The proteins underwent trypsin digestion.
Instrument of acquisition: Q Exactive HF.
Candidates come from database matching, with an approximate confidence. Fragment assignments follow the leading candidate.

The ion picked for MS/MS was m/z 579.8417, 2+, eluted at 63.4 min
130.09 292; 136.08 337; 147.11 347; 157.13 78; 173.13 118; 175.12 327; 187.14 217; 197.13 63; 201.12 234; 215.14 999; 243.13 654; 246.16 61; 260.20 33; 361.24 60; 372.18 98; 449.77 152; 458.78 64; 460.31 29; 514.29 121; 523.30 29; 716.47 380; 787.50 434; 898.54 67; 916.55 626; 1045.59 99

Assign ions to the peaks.
130.09 (y1-NH3), 147.11 (y1), 173.13 (internal-VT-CO), 201.12 (internal-VT), 215.14 (a2), 243.13 (b2), 260.20 (y2), 361.24 (y3), 372.18 (b3), 449.77 (y9-H2O++), 458.78 (y9++), 460.31 (y4), 514.29 (y10-H2O++), 523.30 (y10++), 716.47 (y7), 787.50 (y8), 898.54 (y9-H2O), 916.55 (y9), 1045.59 (y10)

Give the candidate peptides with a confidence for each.
#1 LEEAGAKVTLK: 0.99

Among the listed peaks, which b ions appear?
b2 and b3.

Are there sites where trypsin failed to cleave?
The sequence shows 1: after K7.

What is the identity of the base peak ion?
That's a2 at m/z 215.14, in other words the first 2 residues (LE), charge 1+, minus CO.